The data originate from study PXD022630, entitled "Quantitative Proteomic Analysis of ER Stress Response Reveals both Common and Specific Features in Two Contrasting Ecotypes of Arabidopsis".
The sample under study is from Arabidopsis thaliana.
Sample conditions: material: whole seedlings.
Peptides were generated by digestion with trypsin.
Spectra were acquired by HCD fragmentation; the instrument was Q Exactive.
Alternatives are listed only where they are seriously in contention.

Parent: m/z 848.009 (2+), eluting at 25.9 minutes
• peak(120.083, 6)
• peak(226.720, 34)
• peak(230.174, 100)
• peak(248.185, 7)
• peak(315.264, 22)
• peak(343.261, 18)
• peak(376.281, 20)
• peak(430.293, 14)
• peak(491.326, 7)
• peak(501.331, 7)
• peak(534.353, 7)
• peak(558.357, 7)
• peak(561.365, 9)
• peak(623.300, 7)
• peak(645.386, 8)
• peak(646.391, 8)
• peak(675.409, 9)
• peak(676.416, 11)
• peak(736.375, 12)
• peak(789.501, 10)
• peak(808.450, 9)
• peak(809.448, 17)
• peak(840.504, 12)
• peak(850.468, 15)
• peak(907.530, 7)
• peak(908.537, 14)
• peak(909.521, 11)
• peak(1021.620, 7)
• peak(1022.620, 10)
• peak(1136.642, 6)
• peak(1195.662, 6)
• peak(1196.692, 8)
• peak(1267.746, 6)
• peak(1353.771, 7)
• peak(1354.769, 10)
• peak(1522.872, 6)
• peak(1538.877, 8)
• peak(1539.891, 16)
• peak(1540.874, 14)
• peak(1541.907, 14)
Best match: [+229.1629]-ISAGSYVLNANK[+229.1629] [99%]
Formula: C70[13C]8H129N17[15N]2O22
Matched intensity: 44%
Measured neutral mass: 1694.003 Da
Ion assignments: 376.281 [y1]; 561.365 [y3]; 675.409 [y4]; 343.261 [b1]; 430.293 [b2]; 501.331 [b3]; 558.357 [b4]; 645.386 [b5]; 808.450 [b6]; 907.530 [b7]; 315.264 [a1]; 230.174 [cleaved tag]